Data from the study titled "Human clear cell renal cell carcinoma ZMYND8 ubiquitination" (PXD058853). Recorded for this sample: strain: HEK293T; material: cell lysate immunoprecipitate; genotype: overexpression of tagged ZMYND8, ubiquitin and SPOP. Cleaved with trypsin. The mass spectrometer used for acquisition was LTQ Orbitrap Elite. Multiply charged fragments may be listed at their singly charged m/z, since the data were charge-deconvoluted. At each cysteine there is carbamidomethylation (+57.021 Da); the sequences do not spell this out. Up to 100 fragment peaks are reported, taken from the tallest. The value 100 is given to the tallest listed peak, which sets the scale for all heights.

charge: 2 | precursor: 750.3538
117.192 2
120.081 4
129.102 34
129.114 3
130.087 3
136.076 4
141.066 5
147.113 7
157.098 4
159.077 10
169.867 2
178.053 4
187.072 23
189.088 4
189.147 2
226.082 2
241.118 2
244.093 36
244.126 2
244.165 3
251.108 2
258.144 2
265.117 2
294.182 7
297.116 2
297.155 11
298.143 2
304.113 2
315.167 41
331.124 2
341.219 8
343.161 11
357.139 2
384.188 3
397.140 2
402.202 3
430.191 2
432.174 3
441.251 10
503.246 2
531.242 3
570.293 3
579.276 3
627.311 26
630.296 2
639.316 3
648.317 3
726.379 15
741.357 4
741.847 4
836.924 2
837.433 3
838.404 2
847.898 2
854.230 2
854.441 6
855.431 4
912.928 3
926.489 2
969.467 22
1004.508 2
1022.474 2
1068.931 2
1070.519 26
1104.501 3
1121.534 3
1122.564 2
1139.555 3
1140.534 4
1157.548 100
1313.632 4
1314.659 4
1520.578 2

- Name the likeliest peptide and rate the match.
  GEGVSTDQVGEFFK
Match confidence: 99%

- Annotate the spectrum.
  120.081 = imm(F), 129.102 = y1-H2O, 130.087 = y1-NH3, 147.113 = y1, 157.098 = int. GV, 159.077 = a2, 187.072 = b2, 189.088 = int. ST, 226.082 = b3-H2O, 244.093 = b3, 294.182 = y2, 304.113 = int. STD, 315.167 = a4, 343.161 = b4, 402.202 = a5, 430.191 = b5, 432.174 = int. STDQ, 441.251 = y3, 503.246 = a6, 531.242 = b6, 570.293 = y4, 579.276 = y10(2+), 627.311 = y5, 648.317 = y12-H2O(2+), 726.379 = y6, 741.357 = prec-H2O(2+), 741.847 = prec-NH3(2+), 854.441 = y7, 969.467 = y8, 1070.519 = y9, 1140.534 = y10-NH3, 1157.548 = y10, 1313.632 = y12

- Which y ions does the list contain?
  y1, y2, y3, y4, y5, y6, y7, y8, y9, y10 and y12.